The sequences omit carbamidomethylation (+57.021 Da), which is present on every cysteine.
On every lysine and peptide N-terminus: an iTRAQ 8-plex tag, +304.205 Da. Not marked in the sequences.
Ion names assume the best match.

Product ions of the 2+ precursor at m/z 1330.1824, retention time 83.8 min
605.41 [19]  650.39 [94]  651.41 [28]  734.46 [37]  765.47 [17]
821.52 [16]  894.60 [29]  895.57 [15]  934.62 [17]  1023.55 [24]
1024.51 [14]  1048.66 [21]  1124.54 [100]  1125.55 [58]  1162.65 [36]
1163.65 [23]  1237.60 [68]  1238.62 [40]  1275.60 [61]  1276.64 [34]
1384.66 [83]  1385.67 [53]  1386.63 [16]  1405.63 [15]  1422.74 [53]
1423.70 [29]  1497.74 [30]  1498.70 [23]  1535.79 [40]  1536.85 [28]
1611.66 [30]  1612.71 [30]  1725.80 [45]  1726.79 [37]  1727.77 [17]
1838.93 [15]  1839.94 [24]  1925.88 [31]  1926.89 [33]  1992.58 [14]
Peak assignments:
y9 1124.54
y5 650.39
y11 1384.66
y10 1237.60
b9 1275.60
y9 isotope 1125.55
y11 isotope 1385.67
b10 1422.74
y14 1725.80
b11 1535.79
y10 isotope 1238.62
b4 734.46
y14 isotope 1726.79
b8 1162.65
b9 isotope 1276.64
y16 isotope 1926.89
y16 1925.88
y13 1611.66
y12 1497.74
y13 isotope 1612.71
b10 isotope 1423.70
y7 894.60
y5 isotope 651.41
b11 isotope 1536.85
y8 1023.55
y12 isotope 1498.70
b8 isotope 1163.65
b7 1048.66
b3 605.41
y6 765.47
b6 934.62
b5 821.52
y15 1838.93
y7 isotope 895.57
b10-NH3 1405.63
y8 isotope 1024.51
Top candidate: SVNESLNNLFITEEDYQALR
Match confidence: 99%
Formula: C109[13C]7H183N30[15N]O40
Error: +2.2 ppm

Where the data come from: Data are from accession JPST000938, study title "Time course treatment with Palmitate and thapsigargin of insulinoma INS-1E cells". The sample was prepared from Rattus rattus. Sample conditions: material: INS-1E insulinoma cells; strain: INS-1E. The proteins underwent trypsin digestion. Acquisition: CID on LTQ Orbitrap Velos. Low-resolution MS/MS; allow 0.5 m/z on fragment masses.